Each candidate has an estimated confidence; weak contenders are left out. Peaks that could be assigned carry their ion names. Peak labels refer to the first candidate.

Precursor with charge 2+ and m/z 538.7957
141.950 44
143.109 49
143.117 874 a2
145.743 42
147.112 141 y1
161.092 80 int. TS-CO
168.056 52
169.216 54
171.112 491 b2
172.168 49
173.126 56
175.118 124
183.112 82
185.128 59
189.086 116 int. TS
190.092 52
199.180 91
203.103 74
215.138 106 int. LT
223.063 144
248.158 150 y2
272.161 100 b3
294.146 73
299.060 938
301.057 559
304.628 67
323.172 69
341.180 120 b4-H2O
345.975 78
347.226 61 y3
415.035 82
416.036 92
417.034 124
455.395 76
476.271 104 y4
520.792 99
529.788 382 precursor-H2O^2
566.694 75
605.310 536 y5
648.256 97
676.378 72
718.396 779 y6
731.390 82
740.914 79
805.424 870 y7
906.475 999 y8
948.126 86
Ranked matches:
#1 GLTSIEEVTK (99%)
Theoretical neutral mass: 1075.5761 Da | Error: +0.7 ppm | Matched intensity: 61% | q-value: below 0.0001 | From protein: Plectin (PLEC, Q15149) | Protein's organism: Homo sapiens | Neutral mass: 1075.577 Da | Peptide ends: one end was not made by the enzyme | Order taken from the database: G1-L2

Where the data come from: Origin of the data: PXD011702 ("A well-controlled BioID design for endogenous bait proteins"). Biological source: Homo sapiens. Experimental condition: strain: HCT116; material: cells; treatment: doxorubicin and biotin; dose: doxorubicin 1 µM; biotin 50 µM; time: 24 h; medium: McCoy's 5A with dialyzed FBS; extract: streptavidin enrichment of biotinylated proteins. Proteolysis was carried out with trypsin. Spectra were acquired on Q Exactive. These are deconvoluted peaks, so an ion of higher charge, the precursor included, can appear at its 1+ m/z.